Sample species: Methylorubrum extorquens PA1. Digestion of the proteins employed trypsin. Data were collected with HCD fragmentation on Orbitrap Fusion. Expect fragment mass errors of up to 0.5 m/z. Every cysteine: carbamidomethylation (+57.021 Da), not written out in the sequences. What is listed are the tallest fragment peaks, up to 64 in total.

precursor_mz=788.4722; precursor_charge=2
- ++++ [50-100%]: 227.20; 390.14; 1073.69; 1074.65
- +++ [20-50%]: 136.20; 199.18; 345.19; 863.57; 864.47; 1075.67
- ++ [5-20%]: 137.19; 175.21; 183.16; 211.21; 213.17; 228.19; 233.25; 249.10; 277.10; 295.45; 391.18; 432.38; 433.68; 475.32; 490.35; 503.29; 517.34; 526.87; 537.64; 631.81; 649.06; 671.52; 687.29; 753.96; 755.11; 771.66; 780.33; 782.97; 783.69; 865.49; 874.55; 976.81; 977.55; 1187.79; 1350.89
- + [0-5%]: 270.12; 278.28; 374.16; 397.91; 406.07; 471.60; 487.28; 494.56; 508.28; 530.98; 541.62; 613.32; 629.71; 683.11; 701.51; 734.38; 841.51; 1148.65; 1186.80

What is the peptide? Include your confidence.
1. ILYLPLPYLALMR (confidence 0.99)

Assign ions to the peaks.
Imm-Y 136.20; y1 175.21; a2 199.18; b2 227.20; b3 390.14; b3 isotope 391.18; y7^2 432.38; a4 475.32; y4 490.35; b4 503.29; y9^2 537.64; y7 863.57; y7 isotope 864.47; y9 1073.69; y10 1186.80

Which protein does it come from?
M48 family metalloprotease (KEC54_07755, A0AAX3WM41), residues 272 to 284; number of other genes with the same peptide: 1.

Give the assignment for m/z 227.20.
Assignment for m/z 227.20: b2, i.e. the first 2 residues (IL), charge 1+.

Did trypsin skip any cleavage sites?
The peptide contains none.